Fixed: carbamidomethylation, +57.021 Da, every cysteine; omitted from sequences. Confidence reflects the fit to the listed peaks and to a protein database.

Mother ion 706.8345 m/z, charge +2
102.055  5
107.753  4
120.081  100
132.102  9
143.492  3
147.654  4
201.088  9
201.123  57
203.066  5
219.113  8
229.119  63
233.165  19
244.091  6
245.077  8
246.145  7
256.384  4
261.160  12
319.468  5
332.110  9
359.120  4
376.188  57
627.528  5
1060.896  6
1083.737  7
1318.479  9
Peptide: DLFLFAESDENI [90%]
Mods: none; Molecular formula: C64H93N13O23; Calculated mass: 1411.6507 Da; Precursor error: +2.6 ppm; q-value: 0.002; From protein: Late competence development protein ComFB (TPE_2529, S6A514); Precursor neutral mass: 1411.654 Da; Order taken from the database: D1-L2, L4-E10
Labelled peaks:
120.081  imm. F
229.119  b2
376.188  b3
201.123  a2
233.165  internal LF-CO
261.160  internal LF
332.110  internal ESD
201.088  internal AE
132.102  y1
219.113  internal FA
245.077  internal DE
246.145  y2
244.091  internal EN
203.066  internal SD
102.055  imm. E
359.120  internal DEN

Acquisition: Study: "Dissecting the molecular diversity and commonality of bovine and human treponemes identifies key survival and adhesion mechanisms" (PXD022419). Experimental condition: organism: Treponema pedis; material: cell pellet. The proteins were cleaved with trypsin. Mass spectrometer used: Q Exactive.